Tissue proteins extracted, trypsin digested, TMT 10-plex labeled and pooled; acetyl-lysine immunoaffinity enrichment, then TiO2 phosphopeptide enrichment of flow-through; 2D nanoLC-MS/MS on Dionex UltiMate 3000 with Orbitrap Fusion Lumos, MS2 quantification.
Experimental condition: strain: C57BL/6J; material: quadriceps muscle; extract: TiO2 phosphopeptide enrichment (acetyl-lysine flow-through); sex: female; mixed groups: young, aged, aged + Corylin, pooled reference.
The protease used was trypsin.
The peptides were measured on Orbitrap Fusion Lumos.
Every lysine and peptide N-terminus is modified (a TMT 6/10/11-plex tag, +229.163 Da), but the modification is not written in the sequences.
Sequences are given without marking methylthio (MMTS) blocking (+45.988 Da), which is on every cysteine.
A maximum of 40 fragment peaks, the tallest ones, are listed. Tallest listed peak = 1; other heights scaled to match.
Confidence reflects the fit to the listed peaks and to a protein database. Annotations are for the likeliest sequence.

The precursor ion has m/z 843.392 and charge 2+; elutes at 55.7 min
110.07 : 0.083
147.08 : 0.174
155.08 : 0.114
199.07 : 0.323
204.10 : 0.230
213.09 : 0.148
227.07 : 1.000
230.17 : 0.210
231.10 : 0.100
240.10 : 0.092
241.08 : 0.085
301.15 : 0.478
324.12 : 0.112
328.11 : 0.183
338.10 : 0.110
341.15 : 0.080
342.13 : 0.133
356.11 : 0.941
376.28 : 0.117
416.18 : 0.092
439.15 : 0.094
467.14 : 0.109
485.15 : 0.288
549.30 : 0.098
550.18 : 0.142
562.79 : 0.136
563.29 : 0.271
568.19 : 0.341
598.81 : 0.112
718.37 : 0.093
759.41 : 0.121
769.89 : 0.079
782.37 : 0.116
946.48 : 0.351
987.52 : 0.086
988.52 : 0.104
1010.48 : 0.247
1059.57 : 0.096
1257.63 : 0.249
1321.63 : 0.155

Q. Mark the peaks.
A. {"y1": 147.08, "y2": 204.10, "y3": 301.15, "y4": 416.18, "b5": 782.37, "b7": 1010.48, "b5-CH4SO": 718.37, "b7-CH4SO": 946.48, "b8-CH4SO": 1059.57, "b10-CH4SO": 1321.63, "intact tag": 230.17}

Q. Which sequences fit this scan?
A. M(ox)FGSNLDLM(ox)DPGQ (confidence 99%)

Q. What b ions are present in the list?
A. b5 and b7.

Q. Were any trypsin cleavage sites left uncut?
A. No, none.

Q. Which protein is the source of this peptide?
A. cAMP-dependent protein kinase type II-alpha regulatory subunit (Prkar2a, P12367), residues 389 to 401.

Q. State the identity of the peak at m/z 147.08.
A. What appears at m/z 147.08 is y1, namely the last residue (Q), charge 1+.